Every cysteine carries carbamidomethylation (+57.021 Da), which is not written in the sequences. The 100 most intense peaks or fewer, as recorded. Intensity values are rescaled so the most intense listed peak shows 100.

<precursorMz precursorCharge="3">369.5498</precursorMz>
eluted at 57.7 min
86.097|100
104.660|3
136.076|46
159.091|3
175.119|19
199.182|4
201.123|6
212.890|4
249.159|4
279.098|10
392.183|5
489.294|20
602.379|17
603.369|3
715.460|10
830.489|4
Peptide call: LYDLIWKR (prob. 0.99)
Modifications: none; Chemical formula: C54H83N13O12; Calculated mass: 1105.6284 Da; Cleavages seen: 5 of 7; Measured neutral mass: 1105.628 Da; Residues whose order the peaks leave open: L1-Y2, W6-K7
Identified fragments: 175.119 (y1), 489.294 (y3), 602.379 (y4), 715.460 (y5), 830.489 (y6), 392.183 (b3), 249.159 (a2), 279.098 (internal YD), 86.097 (immonium L/I), 136.076 (immonium Y), 159.091 (immonium W)

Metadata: The biological source of the sample is Microbacterium sp. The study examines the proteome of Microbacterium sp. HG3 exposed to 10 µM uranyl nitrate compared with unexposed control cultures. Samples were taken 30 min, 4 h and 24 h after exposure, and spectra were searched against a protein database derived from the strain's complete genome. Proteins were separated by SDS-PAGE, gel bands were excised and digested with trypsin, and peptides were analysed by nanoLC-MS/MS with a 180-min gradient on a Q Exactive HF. Experimental condition: strain: HG3. The protease here was trypsin. Run on Q Exactive HF.